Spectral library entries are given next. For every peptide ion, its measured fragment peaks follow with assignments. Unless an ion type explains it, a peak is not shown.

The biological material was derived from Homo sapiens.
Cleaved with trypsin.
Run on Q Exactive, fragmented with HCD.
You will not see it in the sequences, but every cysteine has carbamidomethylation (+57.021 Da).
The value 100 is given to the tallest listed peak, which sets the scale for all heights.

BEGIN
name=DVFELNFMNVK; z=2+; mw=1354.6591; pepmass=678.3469
102.056,11.6% [Imm-E]
104.053,12.4% [Imm-M]
120.082,100.0% [Imm-F]
129.104,41.2% [y1-H2O]
130.087,11.0% [y1-NH3]
187.111,59.7% [a2]
215.102,26.3% [b2]
360.231,12.6% [y3]
362.176,11.3% [b3]
638.340,15.7% [y5]
752.386,23.0% [y6]
865.473,30.5% [y7]
994.502,18.5% [y8]
END
Confidence: 99%

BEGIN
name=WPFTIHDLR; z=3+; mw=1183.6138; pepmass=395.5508
86.098,100.0% [Imm-L/I]
110.072,23.7% [Imm-H]
120.082,30.7% [Imm-F]
159.094,98.0% [Imm-W]
175.121,20.2% [y1]
217.137,41.0% [int(PF-CO)]
245.132,10.9% [int(PF)]
270.653,20.3% [y4++]
288.206,78.6% [y2]
377.719,8.2% [y6++]
403.236,24.1% [y3]
451.255,12.7% [y7++]
499.785,13.8% [y8++]
540.299,30.6% [y4]
653.377,16.3% [y5]
754.424,47.1% [y6]
901.503,15.1% [y7]
END
Confidence: 99%

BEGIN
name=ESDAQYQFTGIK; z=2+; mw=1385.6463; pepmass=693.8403
101.072,33.6% [Imm-Q]
102.056,25.4% [a1]
129.103,32.3% [y1-H2O]
130.088,20.5% [y1-NH3]
147.115,44.4% [y1]
187.073,15.0% [int(DA)]
189.089,18.4% [a2]
199.075,21.1% [b2-H2O]
200.105,15.3% [int(AQ)]
217.084,36.9% [b2]
314.101,52.1% [b3-H2O]
317.221,21.4% [y3]
332.108,18.4% [b3]
385.140,35.9% [b4-H2O]
418.273,29.3% [y4]
565.344,45.2% [y5]
676.367,22.5% [y6-NH3]
856.466,100.0% [y7]
967.508,25.6% [y8-NH3]
984.533,29.2% [y8]
1055.556,16.9% [y9]
END
Confidence: 99%